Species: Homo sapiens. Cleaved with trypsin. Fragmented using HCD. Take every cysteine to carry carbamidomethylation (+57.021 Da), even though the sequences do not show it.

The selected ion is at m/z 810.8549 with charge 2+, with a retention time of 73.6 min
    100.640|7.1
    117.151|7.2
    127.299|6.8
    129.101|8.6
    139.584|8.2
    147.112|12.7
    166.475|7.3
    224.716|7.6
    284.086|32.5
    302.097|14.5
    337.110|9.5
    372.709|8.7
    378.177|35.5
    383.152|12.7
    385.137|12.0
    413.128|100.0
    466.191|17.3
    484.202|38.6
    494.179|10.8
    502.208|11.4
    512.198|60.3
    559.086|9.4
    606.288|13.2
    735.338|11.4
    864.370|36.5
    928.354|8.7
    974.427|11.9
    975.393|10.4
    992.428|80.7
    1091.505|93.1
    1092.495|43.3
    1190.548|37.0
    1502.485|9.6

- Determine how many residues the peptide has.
  Peptide length = 14 residues.

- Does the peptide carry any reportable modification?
  No, none to report.

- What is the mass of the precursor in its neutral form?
  1619.695 Da, found by subtracting 1.00728 from the m/z and multiplying the difference by 2.

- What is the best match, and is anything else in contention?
  1. EDGEVVQEEEVCAK (0.99)

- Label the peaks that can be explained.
  147.112  y1+
378.177  y3+
606.288  y5+
735.338  y6+
864.370  y7+
992.428  y8+
1091.505  y9+
302.097  b3+
129.101  y1-H2O+
974.427  y8-H2O+
975.393  y8-NH3+
284.086  b3-H2O+
413.128  b4-H2O+
512.198  b5-H2O+

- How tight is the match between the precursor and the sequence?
  The calculated m/z comes out at 810.8565, for an error of -2.0 ppm.

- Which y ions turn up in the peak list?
  y1, y3, y5, y6, y7, y8 and y9.

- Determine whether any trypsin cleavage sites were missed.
  It has none.

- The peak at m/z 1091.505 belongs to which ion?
  The signal at m/z 1091.505 is annotated y9+: the last 9 residues (VQEEEVCAK), charge 1+.